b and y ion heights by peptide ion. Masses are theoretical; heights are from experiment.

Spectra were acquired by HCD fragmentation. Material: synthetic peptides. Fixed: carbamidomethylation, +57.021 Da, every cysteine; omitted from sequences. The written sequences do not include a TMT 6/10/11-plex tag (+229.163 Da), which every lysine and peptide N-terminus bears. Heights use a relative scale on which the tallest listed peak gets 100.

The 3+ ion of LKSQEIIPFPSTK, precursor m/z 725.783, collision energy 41
1) mz[1270.813]=2 [b7]
2) mz[1157.729]=5 [b6]
3) mz[1044.645]=15 [b5]
4) mz[1018.613]=1 [y7]
5) mz[915.603]=4 [b4]
6) mz[905.529]=15 [y6]
7) mz[808.477]=8 [y5]
8) mz[787.544]=2 [b3]
9) mz[700.512]=3 [b2]
10) mz[661.408]=52 [y4]
11) mz[635.910]=7 [b7(2+)]
12) mz[579.368]=30 [b6(2+)]
13) mz[564.355]=15 [y3]
14) mz[522.826]=100 [b5(2+)]
15) mz[477.323]=12 [y2]
16) mz[458.305]=17 [b4(2+)]
17) mz[394.276]=3 [b3(2+)]
18) mz[376.276]=10 [y1]
19) mz[350.760]=2 [b2(2+)]
20) mz[343.254]=3 [b1]
21) mz[331.208]=5 [y4(2+)]

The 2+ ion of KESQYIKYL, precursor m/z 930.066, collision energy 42
1) mz[1272.704]=11 [y8]
2) mz[1207.709]=49 [b6]
3) mz[1143.661]=15 [y7]
4) mz[1094.625]=95 [b5]
5) mz[1056.629]=8 [y6]
6) mz[931.561]=99 [b4]
7) mz[928.570]=18 [y5]
8) mz[864.519]=6 [b8(2+)]
9) mz[803.503]=37 [b3]
10) mz[782.987]=52 [b7(2+)]
11) mz[765.507]=32 [y4]
12) mz[716.471]=63 [b2]
13) mz[652.423]=100 [y3]
14) mz[604.358]=10 [b6(2+)]
15) mz[587.428]=94 [b1]
16) mz[547.816]=34 [b5(2+)]
17) mz[466.284]=37 [b4(2+)]

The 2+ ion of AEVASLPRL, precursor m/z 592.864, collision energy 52
1) mz[800.472]=2 [b6]
2) mz[755.477]=4 [y7]
3) mz[687.387]=35 [b5]
4) mz[656.409]=3 [y6]
5) mz[600.355]=68 [b4]
6) mz[585.372]=2 [y5]
7) mz[529.318]=75 [b3]
8) mz[498.340]=3 [y4]
9) mz[430.250]=100 [b2]
10) mz[385.256]=19 [y3]
11) mz[301.207]=36 [b1]
12) mz[288.203]=2 [y2]
13) mz[132.102]=1 [y1]

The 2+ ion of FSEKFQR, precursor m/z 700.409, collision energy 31
1) mz[1225.698]=100 [b6]
2) mz[1097.640]=13 [b5]
3) mz[1023.578]=59 [y6]
4) mz[950.571]=13 [b4]
5) mz[936.546]=13 [y5]
6) mz[807.504]=55 [y4]
7) mz[613.353]=49 [b6(2+)]
8) mz[593.313]=48 [b3]
9) mz[549.323]=9 [b5(2+)]
10) mz[512.293]=18 [y6(2+)]
11) mz[475.789]=6 [b4(2+)]
12) mz[464.271]=10 [b2]
13) mz[450.246]=11 [y3]
14) mz[404.256]=33 [y4(2+)]
15) mz[377.239]=38 [b1]
16) mz[303.178]=11 [y2]

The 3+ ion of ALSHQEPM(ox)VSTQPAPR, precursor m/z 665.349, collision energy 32
1) mz[1228.599]=7 [y11]
2) mz[1099.556]=45 [y10]
3) mz[1002.504]=8 [y9]
4) mz[910.464]=1 [b15(2+)]
5) mz[895.484]=53 [b6]
6) mz[855.468]=33 [y8]
7) mz[777.893]=4 [b12(2+)]
8) mz[766.441]=21 [b5]
9) mz[756.400]=47 [y7]
10) mz[747.362]=1 [y13(2+)]
11) mz[713.864]=1 [b11(2+)]
12) mz[669.368]=16 [y6]
13) mz[663.340]=3 [b10(2+)]
14) mz[638.382]=50 [b4]
15) mz[619.824]=7 [b9(2+)]
16) mz[570.289]=18 [b8(2+)]
17) mz[568.320]=7 [y5]
18) mz[550.282]=68 [y10(2+)]
19) mz[501.755]=2 [y9(2+)]
20) mz[501.323]=22 [b3]
21) mz[496.772]=13 [b7(2+)]
22) mz[448.245]=100 [b6(2+)]
23) mz[440.262]=29 [y4]
24) mz[414.291]=8 [b2]
25) mz[383.724]=75 [b5(2+)]
26) mz[343.209]=2 [y3]
27) mz[319.695]=13 [b4(2+)]
28) mz[301.207]=3 [b1]
29) mz[272.172]=7 [y2]
30) mz[175.119]=2 [y1]

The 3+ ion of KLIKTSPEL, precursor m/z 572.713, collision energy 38
1) mz[1129.703]=7 [y8]
2) mz[1016.619]=7 [y7]
3) mz[903.535]=14 [y6]
4) mz[813.596]=5 [b3]
5) mz[793.018]=14 [b8(2+)]
6) mz[679.971]=45 [b6(2+)]
7) mz[636.455]=21 [b5(2+)]
8) mz[587.428]=19 [b1]
9) mz[585.931]=40 [b4(2+)]
10) mz[445.229]=14 [y4]
11) mz[407.302]=45 [b3(2+)]
12) mz[358.197]=100 [y3]
13) mz[350.760]=62 [b2(2+)]
14) mz[294.218]=57 [b1(2+)]
15) mz[261.145]=10 [y2]
16) mz[132.102]=14 [y1]

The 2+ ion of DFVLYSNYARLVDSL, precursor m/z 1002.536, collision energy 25
1) mz[1659.874]=2 [y14]
2) mz[1413.737]=5 [y12]
3) mz[1302.657]=1 [b9]
4) mz[1300.653]=5 [y11]
5) mz[1137.590]=5 [y10]
6) mz[1068.556]=1 [b7]
7) mz[1050.558]=2 [y9]
8) mz[954.513]=2 [b6]
9) mz[936.988]=9 [b14(2+)]
10) mz[936.515]=1 [y8]
11) mz[893.472]=100 [b13(2+)]
12) mz[867.481]=6 [b5]
13) mz[835.959]=17 [b12(2+)]
14) mz[786.425]=4 [b11(2+)]
15) mz[729.883]=4 [b10(2+)]
16) mz[704.418]=10 [b4]
17) mz[702.414]=1 [y6]
18) mz[591.334]=10 [b3]
19) mz[492.266]=5 [b2]
20) mz[345.197]=8 [b1]

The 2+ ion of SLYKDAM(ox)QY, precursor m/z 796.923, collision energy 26
1) mz[1283.707]=4 [b7]
2) mz[1276.645]=6 [y8]
3) mz[1163.560]=7 [y7]
4) mz[1136.672]=7 [b6]
5) mz[1065.635]=12 [b5]
6) mz[1000.497]=6 [y6]
7) mz[950.608]=5 [b4]
8) mz[706.386]=52 [b8(2+)]
9) mz[642.357]=26 [b7(2+)]
10) mz[593.350]=8 [b3]
11) mz[568.839]=13 [b6(2+)]
12) mz[533.321]=100 [b5(2+)]
13) mz[528.212]=2 [y4]
14) mz[475.807]=8 [b4(2+)]
15) mz[457.175]=3 [y3]
16) mz[430.286]=9 [b2]
17) mz[317.202]=9 [b1]
18) mz[310.140]=4 [y2]